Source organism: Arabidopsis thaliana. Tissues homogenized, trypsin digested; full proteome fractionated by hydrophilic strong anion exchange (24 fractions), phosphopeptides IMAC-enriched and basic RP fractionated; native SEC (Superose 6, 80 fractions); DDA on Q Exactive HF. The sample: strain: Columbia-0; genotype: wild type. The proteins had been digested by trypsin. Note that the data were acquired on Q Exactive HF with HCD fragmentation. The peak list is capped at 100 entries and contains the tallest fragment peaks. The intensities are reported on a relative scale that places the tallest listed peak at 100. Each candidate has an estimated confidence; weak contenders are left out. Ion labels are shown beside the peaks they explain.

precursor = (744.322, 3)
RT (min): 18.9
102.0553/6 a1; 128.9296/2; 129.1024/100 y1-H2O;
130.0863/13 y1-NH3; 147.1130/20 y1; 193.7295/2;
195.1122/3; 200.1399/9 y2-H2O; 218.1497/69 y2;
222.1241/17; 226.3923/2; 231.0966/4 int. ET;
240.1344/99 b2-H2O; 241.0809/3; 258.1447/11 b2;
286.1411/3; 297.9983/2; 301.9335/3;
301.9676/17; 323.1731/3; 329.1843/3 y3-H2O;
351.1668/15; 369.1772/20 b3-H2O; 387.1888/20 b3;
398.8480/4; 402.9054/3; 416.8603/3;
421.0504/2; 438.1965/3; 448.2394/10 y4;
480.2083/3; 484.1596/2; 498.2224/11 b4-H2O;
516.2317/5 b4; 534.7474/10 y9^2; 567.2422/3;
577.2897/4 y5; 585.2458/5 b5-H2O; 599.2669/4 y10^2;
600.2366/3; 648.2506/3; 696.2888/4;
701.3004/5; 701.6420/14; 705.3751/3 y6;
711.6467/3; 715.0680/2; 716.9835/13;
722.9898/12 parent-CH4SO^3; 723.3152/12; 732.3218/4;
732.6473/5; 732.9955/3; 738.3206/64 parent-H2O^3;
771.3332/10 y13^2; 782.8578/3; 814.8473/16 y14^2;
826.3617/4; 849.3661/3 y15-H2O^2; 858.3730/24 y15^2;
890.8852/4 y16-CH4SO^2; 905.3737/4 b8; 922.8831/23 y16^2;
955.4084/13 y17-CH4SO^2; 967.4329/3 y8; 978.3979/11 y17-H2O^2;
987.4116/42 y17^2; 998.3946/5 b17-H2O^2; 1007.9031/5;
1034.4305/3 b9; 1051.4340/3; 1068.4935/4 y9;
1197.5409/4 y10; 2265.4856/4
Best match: EKEESSSQEETM(+15.99)DKETEAK (prob. 99%)
PTMs: oxidation on M12
Molecular formula: C87H143N23O43S
Explained intensity: 78%
Bonds covered: 14 of 18
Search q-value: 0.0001
Species: Arabidopsis thaliana
Neutral mass: 2229.944 Da
Order taken from the database: E1-K2, S7-Q8, M12-D13, T16-E17